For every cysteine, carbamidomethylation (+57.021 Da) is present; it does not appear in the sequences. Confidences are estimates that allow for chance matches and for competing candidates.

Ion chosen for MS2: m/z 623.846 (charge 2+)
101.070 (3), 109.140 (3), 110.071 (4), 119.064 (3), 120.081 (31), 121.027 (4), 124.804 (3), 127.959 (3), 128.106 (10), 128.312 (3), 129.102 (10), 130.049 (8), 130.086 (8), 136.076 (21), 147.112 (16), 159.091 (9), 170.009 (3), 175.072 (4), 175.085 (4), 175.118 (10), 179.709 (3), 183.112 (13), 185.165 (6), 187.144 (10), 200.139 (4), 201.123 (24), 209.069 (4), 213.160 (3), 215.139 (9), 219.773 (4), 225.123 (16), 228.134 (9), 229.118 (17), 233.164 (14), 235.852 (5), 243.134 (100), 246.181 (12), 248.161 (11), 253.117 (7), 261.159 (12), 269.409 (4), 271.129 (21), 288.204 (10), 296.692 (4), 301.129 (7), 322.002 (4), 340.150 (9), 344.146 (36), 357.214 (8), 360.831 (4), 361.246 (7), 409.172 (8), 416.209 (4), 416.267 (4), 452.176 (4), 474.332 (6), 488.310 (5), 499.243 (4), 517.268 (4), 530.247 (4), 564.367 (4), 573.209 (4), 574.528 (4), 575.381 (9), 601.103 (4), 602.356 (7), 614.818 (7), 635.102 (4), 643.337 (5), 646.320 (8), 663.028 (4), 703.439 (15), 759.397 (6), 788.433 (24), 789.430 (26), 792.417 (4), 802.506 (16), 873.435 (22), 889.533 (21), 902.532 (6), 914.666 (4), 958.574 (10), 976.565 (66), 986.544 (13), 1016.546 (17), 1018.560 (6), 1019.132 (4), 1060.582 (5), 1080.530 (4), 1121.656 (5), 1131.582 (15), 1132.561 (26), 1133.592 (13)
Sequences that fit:
* (ac)-DLSSVQTLLTK, probability 99%
Chemical formula: C54H95N13O20; Source protein: Spectrin alpha chain, non-erythrocytic 1 (SPTAN1, Q13813); Protein's organism: Homo sapiens; Precursor neutral mass: 1245.677 Da; Order not fixed by the main ion series: D1-L2
Labelled peaks:
a2 243.134
y9 976.565
y8 889.533
b2 271.129
y7 802.506
y1 147.112
y6 703.439
y2 248.161
y1-H2O 129.102
y9-H2O 958.574
b3-H2O 340.150
y5 575.381
a1 130.049
y1-NH3 130.086
y3 361.246
b2-H2O 253.117
y4 474.332
Q immonium 101.070

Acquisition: The biological source of the sample is Homo sapiens. The digest was prepared with trypsin. Note that fragmentation was by HCD.